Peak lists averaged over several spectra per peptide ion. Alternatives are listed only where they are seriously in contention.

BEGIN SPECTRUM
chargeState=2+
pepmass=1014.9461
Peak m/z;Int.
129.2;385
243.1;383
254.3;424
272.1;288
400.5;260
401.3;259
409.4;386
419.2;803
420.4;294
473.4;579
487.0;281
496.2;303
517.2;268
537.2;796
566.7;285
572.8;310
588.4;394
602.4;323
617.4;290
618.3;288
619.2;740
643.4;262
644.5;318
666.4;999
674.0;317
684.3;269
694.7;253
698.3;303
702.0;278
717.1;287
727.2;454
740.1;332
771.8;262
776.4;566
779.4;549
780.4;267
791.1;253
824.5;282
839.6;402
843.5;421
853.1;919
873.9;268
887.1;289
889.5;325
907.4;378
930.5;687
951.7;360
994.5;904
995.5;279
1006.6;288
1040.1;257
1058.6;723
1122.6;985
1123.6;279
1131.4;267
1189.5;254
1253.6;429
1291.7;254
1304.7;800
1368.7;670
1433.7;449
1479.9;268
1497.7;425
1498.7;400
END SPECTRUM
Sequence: TSTELEDMQSQIESQM(ox)R [99%]
Modifications: oxidation on M16
Calculated monoisotopic mass: 2027.8776 Da
Intensity explained: 37%
Backbone bonds with an ion: 9 of 16
Explained peaks: y5 666.4 | y9 1122.6 | y8 994.5 | b4 419.2 | y4 537.2 | y11 1368.7 | b7 776.4 | y6 779.4 | y10 1253.6 | y12 1497.7 | y12 13C 1498.7 | b8 or y7 907.4 | y7-H2O or b8-H2O 889.5 | b4 13C 420.4 | b3-H2O 272.1 | y8 13C 995.5 | y9 13C 1123.6 | y6 13C 780.4 | b6-H2O 643.4

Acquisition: Species sampled: Zea mays. Fragmentation = HCD. Fragment m/z values are accurate only to about 0.5.